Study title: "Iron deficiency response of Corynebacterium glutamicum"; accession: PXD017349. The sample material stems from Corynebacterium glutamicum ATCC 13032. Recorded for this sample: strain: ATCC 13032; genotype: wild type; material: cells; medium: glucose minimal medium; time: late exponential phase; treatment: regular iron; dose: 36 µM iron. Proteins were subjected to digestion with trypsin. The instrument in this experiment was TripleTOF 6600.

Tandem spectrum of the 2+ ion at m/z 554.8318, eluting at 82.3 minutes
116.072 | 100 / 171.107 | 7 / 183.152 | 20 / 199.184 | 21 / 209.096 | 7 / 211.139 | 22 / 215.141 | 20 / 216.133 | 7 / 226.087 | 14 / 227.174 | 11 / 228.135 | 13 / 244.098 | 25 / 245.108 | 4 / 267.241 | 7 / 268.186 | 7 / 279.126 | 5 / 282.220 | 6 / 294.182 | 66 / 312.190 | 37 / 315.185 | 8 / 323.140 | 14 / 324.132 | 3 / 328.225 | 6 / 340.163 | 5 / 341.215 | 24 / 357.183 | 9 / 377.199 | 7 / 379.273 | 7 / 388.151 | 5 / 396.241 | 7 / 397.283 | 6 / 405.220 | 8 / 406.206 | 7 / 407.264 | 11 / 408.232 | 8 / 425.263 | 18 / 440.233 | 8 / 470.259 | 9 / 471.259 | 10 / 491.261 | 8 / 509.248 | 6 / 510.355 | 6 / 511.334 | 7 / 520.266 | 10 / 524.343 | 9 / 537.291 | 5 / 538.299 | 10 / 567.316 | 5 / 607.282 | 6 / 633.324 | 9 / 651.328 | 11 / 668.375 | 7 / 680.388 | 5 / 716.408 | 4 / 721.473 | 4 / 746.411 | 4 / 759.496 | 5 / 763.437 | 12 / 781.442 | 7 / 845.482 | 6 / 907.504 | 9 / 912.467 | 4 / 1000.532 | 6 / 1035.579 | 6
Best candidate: LLNEPLTLVP
Confidence: near certain, 99%
Modified residues: none | Formula: C52H89N11O15 | Error: -4.4 ppm | Intensity explained: 44% | Backbone bonds with an ion: 8 of 9 | From protein: Transcriptional regulators (Cgl0121, Q8NU28) | Protein positions: 372-381 | Taxon: Corynebacterium glutamicum | Measured neutral mass: 1107.649 Da | Order not fixed by the main ion series: none
Fragment annotation: y1 at 116.072, a2 at 199.184, y2 at 215.141, b2 at 227.174, int PLT-H2O at 294.182, int PLT at 312.190, y3 at 328.225, b3 at 341.215, b4 at 470.259, y5-H2O at 524.343, b5 at 567.316, b6 at 680.388, b7-H2O at 763.437, b7 at 781.442